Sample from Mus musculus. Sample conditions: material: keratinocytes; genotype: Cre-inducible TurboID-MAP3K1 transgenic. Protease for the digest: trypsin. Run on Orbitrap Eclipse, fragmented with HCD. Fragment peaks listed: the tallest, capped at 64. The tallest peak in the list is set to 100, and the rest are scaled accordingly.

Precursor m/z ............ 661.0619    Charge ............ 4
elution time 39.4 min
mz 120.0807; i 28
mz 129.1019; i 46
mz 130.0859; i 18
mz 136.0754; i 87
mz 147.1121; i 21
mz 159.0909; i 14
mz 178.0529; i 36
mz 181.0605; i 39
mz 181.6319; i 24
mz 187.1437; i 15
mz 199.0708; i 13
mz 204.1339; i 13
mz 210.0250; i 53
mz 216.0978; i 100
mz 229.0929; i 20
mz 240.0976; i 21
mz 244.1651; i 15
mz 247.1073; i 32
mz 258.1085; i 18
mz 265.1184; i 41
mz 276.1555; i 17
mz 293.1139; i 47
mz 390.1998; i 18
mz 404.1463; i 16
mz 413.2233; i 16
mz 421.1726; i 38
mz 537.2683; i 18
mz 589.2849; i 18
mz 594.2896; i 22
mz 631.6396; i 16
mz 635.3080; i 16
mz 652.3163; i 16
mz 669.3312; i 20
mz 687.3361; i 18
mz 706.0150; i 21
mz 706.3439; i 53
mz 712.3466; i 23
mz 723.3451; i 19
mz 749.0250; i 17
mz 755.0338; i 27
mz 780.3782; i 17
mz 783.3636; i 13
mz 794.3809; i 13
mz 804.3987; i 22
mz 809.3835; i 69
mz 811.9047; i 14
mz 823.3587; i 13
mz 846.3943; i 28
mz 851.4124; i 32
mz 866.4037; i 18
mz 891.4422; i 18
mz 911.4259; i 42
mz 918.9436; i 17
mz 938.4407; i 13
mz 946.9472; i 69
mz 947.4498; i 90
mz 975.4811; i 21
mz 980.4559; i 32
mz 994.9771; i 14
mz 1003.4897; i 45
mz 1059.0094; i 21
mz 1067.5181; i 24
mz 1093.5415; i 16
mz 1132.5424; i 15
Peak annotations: 216.10 (b2); 947.45 (y15++ isotope); 136.08 (immonium Y); 809.38 (y19+++); 946.95 (y15++); 293.11 (int. YE); 129.10 (y1-H2O); 1003.49 (y16++); 911.43 (y14++); 265.12 (int. YE-CO); 421.17 (int. QYE); 980.46 (y7); 120.08 (immonium F); 755.03 (y18+++); 1067.52 (y17++); 240.10 (int. EQ-H2O); 147.11 (y1); 1059.01 (y17-NH3++); 669.33 (y16+++); 723.35 (y5); 537.27 (y4); 130.09 (y1-NH3); 390.20 (y3); 258.11 (int. EQ); 276.16 (y2); 631.64 (y15+++); 994.98 (y16-NH3++); 159.09 (immonium W); 199.07 (b2-NH3); 794.38 (y6); 938.44 (y15-NH3++)
Likeliest peptide: SQYEQLAEQNRKDAE(cam)AWFNEK, uncertain; SQYEQLAEQNRKD(cam)AEAWFNEK, outside chance; SQYEQLAE(cam)QNRKDAEAWFNEK, outside chance
The peaks do not settle the modification site.
Observed mass: 2640.218 Da